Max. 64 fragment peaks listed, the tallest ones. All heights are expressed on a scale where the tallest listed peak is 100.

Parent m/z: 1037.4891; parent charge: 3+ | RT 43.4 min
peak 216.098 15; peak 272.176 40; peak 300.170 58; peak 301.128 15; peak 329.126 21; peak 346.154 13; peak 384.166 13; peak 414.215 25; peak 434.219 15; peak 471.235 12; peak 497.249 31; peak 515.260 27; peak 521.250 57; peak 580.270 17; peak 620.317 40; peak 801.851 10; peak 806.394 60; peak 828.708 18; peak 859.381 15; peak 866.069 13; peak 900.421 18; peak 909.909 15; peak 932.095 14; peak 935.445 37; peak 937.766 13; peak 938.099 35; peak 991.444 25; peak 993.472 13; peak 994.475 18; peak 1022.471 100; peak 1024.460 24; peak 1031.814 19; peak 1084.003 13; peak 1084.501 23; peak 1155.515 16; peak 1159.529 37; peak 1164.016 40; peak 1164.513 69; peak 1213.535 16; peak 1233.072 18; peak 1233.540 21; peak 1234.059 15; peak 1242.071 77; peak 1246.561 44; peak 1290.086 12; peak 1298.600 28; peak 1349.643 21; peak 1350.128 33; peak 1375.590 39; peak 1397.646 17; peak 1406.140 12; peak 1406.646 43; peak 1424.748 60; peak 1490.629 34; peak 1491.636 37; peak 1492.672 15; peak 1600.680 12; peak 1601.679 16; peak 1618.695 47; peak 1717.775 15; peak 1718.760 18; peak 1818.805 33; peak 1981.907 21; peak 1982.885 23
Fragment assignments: 216.098 (NT internal), 272.176 (a2), 300.170 (b2), 301.128 (WN internal), 346.154 (C[Carbamidomethyl]K[Carbamidomethyl] internal), 414.215 (b3), 434.219 (y3), 497.249 (b4-H2O), 515.260 (b4), 521.250 (y4), 580.270 (y9++), 620.317 (y5), 806.394 (y6), 859.381 (y14++), 909.909 (y15++), 935.445 (y7), 937.766 (y23+++), 938.099 (y23+++ iso1), 991.444 (y16++), 1022.471 (y8), 1031.814 (p-NH3+++), 1084.003 (y17++), 1084.501 (y17++ iso1), 1155.515 (y18-NH3++), 1159.529 (y9), 1164.016 (y18++), 1164.513 (y18++ iso1), 1213.535 (y19++), 1233.072 (y20-H2O++), 1233.540 (y20-NH3++), 1242.071 (y20++), 1246.561 (y10), 1290.086 (y21-NH3++), 1298.600 (y21++), 1375.590 (y11), 1397.646 (y23-NH3++), 1406.140 (y23++), 1490.629 (y12), 1491.636 (y12 iso1), 1600.680 (y13-H2O), 1601.679 (y13-NH3), 1618.695 (y13), 1717.775 (y14), 1818.805 (y15), 1981.907 (y16)
Peptide matches: {"LWNTLGVC[Carbamidomethyl]K[Carbamidomethyl]YTVQDESHSEWVSC[Carbamidomethyl]VR": "90%"}
Modifications: carbamidomethylation on C8, carbamidomethylation on K9 and carbamidomethylation on C23; Formula: C135H204N38O43S2; Mass error: +2.2 ppm; Bond coverage: 21 of 24; Protein: Small ribosomal subunit protein RACK1 (RACK1, P63244); Protein positions: 131-155; Measured neutral mass: 3109.445 Da

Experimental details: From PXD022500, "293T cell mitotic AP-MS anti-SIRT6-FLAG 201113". The sample is from Homo sapiens. Conditions of this sample: strain: HEK293T; material: cells; treatment: paclitaxel (mitotic arrest); time: mitosis; medium: DMEM with 10% fetal bovine serum; extract: anti-FLAG immunoprecipitation, in-gel digest. Cleaved with trypsin. Mass spectrometer Q Exactive HF, fragmentation HCD.